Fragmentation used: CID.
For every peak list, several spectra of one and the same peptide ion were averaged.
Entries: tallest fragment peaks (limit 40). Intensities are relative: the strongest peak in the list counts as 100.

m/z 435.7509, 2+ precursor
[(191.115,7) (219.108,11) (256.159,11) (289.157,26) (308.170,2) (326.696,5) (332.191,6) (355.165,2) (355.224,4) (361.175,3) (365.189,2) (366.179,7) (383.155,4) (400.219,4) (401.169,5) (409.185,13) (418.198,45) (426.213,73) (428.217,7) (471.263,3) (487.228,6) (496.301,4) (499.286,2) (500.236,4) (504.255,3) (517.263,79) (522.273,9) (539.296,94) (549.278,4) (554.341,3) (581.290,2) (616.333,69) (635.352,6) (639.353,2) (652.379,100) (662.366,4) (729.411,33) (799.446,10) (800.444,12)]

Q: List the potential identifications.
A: AFLLHGGR (prob. 99%)

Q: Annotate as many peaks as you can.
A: a2 (191.115); b2 (219.108); y3 (289.157); internal-LHG (308.170); y6++ (326.696); b3 (332.191); internal-LHGG (365.189); y4-NH3 (409.185); y4 (426.213); y5-NH3 (522.273); y5 (539.296); y6-NH3 (635.352); b6 (639.353); y6 (652.379); y7 (799.446)

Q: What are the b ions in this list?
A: b2, b3 and b6.